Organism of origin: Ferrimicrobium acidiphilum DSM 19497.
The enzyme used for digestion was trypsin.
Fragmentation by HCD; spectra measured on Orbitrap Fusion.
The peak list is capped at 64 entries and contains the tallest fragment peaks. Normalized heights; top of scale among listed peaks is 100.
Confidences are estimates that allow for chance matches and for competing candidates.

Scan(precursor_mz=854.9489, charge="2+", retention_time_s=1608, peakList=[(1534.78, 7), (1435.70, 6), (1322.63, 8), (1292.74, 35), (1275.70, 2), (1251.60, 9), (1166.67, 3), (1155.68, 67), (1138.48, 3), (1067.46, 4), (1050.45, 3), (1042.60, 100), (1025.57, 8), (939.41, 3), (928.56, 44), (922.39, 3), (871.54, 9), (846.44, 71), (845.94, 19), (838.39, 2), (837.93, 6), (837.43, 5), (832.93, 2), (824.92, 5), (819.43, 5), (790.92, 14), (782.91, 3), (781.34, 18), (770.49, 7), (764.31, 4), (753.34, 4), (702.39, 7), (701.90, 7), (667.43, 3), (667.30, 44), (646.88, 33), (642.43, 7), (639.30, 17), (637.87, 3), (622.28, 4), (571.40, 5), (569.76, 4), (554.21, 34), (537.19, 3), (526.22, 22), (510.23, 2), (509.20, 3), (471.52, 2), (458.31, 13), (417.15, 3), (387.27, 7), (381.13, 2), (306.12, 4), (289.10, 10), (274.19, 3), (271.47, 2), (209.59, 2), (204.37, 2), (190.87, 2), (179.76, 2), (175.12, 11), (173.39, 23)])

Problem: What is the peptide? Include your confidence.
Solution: AGC[Carbamidomethyl]QHLNGTQALALVR (prob. 0.99)

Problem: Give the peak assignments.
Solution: 175.12 is y1, 274.19 is y2, 289.10 is b3, 387.27 is y3, 417.15 is b4, 458.31 is y4, 526.22 is a5, 537.19 is b5-17, 554.21 is b5, 569.76 is b11^2, 571.40 is y5, 637.87 is y12-18^2, 639.30 is a6, 642.43 is y6, 646.88 is y12^2, 667.30 is b6, 701.90 is y13-18^2, 702.39 is y13-17^2, 764.31 is b7-17, 770.49 is y7, 781.34 is b7, 790.92 is y14^2, 819.43 is y15^2, 845.94 is precursor-18^2, 846.44 is precursor-17^2, 871.54 is y8, 922.39 is b9-17, 928.56 is y9, 939.41 is b9, 1025.57 is y10-17, 1042.60 is y10, 1050.45 is b10-17, 1067.46 is b10, 1155.68 is y11, 1251.60 is b12, 1275.70 is y12-17, 1292.74 is y12, 1322.63 is b13, 1435.70 is b14, 1534.78 is b15

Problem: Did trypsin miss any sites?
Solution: Zero.

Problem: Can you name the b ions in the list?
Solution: b3, b4, b5, b6, b7, b9, b10, b11, b12, b13, b14 and b15.

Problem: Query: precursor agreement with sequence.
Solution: The calculated m/z equals 854.9492; accordingly, the error equals -0.4 ppm.